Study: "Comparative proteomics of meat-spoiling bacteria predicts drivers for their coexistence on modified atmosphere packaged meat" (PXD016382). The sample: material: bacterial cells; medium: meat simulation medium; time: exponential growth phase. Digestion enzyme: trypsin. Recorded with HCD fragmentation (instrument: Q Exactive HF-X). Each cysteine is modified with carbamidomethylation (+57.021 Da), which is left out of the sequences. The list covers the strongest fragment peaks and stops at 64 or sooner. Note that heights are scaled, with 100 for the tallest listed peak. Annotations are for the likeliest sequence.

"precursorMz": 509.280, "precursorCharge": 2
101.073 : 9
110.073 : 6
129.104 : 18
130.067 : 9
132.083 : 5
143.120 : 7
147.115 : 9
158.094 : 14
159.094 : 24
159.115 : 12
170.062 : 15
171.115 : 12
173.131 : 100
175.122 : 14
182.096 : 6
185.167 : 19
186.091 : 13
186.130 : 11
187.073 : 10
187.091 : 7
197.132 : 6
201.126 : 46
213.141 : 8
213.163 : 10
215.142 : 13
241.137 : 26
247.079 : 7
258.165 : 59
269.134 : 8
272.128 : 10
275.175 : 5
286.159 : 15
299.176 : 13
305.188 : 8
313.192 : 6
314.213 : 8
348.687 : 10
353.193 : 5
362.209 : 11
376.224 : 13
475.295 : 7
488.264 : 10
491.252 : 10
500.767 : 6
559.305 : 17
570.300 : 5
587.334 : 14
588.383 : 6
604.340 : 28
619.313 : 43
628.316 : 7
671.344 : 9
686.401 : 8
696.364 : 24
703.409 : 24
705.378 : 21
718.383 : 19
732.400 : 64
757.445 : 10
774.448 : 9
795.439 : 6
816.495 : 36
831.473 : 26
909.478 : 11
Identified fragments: 101.07 = imm. Q, 129.10 = y1-H2O, 147.12 = y1, 159.09 = imm. W, 201.13 = y2-NH3, 258.17 = a2, 286.16 = b2, 305.19 = y3, 500.77 = precursor-NH3++, 619.31 = y6, 732.40 = y7, 831.47 = y8
Candidate peptides:
  WVLGEQSAK, probability 99%
Chemical formula: C46H72N12O14
Bonds covered: 5 of 8
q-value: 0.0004
Neutral mass: 1016.545 Da
Residues the ladder does not order: G4-Q6, S7-A8
Further peaks fit a co-eluting peptide: ELGEIISQK (2+, m/z 508.79): 275.18 = y2, 362.21 = y3, 475.30 = y4, 588.38 = y5, 774.45 = y7